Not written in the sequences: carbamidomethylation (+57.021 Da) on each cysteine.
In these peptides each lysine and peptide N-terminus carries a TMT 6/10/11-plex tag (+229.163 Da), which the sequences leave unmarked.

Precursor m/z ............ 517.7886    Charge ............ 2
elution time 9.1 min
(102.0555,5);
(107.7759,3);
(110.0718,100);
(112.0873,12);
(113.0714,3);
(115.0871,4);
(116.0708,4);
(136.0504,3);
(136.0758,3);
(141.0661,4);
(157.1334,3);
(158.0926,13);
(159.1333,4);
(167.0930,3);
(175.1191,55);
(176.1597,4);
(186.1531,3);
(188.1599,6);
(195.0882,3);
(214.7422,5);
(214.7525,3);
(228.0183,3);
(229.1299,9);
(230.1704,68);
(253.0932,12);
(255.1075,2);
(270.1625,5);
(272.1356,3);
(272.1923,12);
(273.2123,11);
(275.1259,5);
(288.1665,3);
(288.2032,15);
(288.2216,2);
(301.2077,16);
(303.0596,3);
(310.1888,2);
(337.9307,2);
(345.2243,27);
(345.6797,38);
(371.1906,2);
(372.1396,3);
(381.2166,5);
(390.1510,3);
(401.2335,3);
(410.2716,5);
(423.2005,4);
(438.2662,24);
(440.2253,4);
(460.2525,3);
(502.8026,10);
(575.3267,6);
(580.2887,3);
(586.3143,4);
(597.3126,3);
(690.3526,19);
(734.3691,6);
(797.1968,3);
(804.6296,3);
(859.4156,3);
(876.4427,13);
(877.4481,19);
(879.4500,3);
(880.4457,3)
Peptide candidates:
- AHHDVAR: 0.98
Modified residues: only the fixed ones | Calculated mass: 1033.5620 Da | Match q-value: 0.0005 | From protein: Hemicentin-2 (Hmcn2, A2AJ76) | Protein positions: 5017-5023 | Precursor neutral mass: 1033.563 Da | Stretches of unproven order: V5-A6
Labelled peaks:
(102.0555,5) "unassigned";
(107.7759,3) "unassigned";
(110.0718,100) "immonium H";
(112.0873,12) "immonium R-17";
(113.0714,3) "unassigned";
(115.0871,4) "unassigned";
(116.0708,4) "unassigned";
(136.0504,3) "unassigned";
(136.0758,3) "unassigned";
(141.0661,4) "unassigned";
(157.1334,3) "unassigned";
(158.0926,13) "y1-17";
(159.1333,4) "unassigned";
(167.0930,3) "unassigned";
(175.1191,55) "y1";
(176.1597,4) "unassigned";
(186.1531,3) "unassigned";
(188.1599,6) "unassigned";
(195.0882,3) "unassigned";
(214.7422,5) "unassigned";
(214.7525,3) "unassigned";
(228.0183,3) "unassigned";
(229.1299,9) "y2-17";
(230.1704,68) "cleaved tag";
(253.0932,12) "internal HD";
(255.1075,2) "unassigned";
(270.1625,5) "unassigned";
(272.1356,3) "unassigned";
(272.1923,12) "unassigned";
(273.2123,11) "a1";
(275.1259,5) "internal HH";
(288.1665,3) "unassigned";
(288.2032,15) "unassigned";
(288.2216,2) "unassigned";
(301.2077,16) "b1";
(303.0596,3) "unassigned";
(310.1888,2) "unassigned";
(337.9307,2) "unassigned";
(345.2243,27) "y3";
(345.6797,38) "b4^2";
(371.1906,2) "unassigned";
(372.1396,3) "unassigned";
(381.2166,5) "unassigned";
(390.1510,3) "internal HHD";
(401.2335,3) "unassigned";
(410.2716,5) "a2";
(423.2005,4) "internal HDVA";
(438.2662,24) "b2";
(440.2253,4) "unassigned";
(460.2525,3) "y4";
(502.8026,10) "unassigned";
(575.3267,6) "b3";
(580.2887,3) "y5-17";
(586.3143,4) "unassigned";
(597.3126,3) "y5";
(690.3526,19) "b4";
(734.3691,6) "y6";
(797.1968,3) "unassigned";
(804.6296,3) "unassigned";
(859.4156,3) "unassigned";
(876.4427,13) "unassigned";
(877.4481,19) "unassigned";
(879.4500,3) "unassigned";
(880.4457,3) "unassigned"

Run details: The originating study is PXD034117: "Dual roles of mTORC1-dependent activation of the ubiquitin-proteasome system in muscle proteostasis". The material is from Mus musculus. Recorded for this sample: material: skeletal muscle. Digestion protease: trypsin. Spectra from Q Exactive HF.